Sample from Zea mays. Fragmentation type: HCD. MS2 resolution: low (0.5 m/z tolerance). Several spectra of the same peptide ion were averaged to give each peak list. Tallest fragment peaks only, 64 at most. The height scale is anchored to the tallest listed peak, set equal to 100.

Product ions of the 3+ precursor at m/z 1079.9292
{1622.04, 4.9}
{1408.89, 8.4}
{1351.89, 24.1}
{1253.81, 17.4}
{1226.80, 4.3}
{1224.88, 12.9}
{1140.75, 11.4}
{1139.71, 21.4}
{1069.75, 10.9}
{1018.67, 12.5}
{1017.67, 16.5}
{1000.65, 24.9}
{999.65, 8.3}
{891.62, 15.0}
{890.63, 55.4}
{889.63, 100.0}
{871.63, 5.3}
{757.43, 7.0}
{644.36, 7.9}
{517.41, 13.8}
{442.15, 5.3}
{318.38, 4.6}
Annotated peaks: 517.41 y5, 889.63 y8, 1017.67 y9, 442.15 b8(2+), 1139.71 b11, 1351.89 b13, 1408.89 b14, 1622.04 b17, 871.63 y8-18, 999.65 y9-18, 1000.65 y9-17, 1224.88 a12, 890.63 y8 isotope, 1018.67 y9 isotope, 1140.75 b11 isotope
Best match: RILLESGLGEAIVGGGVEDELLQPQFSIGLK [90%]
Theoretical neutral mass: 3236.7656 Da; Explained intensity: 83%; Residues the ladder does not order: R1-L8, G9-A11, I12-V13, G15-V17, E18-L22, P24-F26, S27-K31